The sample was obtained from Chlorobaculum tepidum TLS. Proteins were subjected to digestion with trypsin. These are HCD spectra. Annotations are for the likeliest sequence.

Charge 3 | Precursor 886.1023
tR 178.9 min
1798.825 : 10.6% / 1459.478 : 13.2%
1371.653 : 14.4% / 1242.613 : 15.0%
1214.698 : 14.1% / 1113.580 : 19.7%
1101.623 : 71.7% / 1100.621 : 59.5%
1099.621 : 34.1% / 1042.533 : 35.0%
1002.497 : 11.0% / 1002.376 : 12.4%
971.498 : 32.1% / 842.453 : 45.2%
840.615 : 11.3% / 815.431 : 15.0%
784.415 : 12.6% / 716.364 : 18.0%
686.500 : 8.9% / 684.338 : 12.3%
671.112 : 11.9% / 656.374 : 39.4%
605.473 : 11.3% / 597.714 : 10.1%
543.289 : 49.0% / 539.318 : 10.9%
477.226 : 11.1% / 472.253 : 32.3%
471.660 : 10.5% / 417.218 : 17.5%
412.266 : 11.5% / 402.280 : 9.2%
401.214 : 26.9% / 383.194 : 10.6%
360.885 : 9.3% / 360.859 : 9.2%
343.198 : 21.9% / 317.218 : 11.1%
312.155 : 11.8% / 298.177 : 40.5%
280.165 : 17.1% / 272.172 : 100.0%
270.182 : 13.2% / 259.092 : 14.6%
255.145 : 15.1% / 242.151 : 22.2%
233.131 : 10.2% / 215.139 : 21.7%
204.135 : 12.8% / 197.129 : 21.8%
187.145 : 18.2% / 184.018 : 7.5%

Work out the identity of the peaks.
* 272.17 = y2
* 401.21 = y3
* 472.25 = y4
* 543.29 = y5
* 656.37 = y6
* 842.45 = y7
* 971.50 = y8
* 1042.53 = y9
* 1113.58 = y10
* 1242.61 = y11
* 1371.65 = y12
* 270.18 = b3
* 417.22 = b4
* 716.36 = b7
* 815.43 = b8
* 255.15 = y2-NH3
* 259.09 = int EE

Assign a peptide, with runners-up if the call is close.
AVVM[Oxidation]IGEVGGNLEEEAAEWLAAEPR (confidence 99%)

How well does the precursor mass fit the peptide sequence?
From the calculated m/z, 886.1023, an error of 0.0 ppm follows.

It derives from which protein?
Citrate lyase, subunit2 (CT1088, Q8KDG2), residues 225 to 249.

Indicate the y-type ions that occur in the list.
y2, y3, y4, y5, y6, y7, y8, y9, y10, y11 and y12.

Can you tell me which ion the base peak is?
m/z 272.172 is due to y2, that is, the last 2 residues (PR), charge 1+.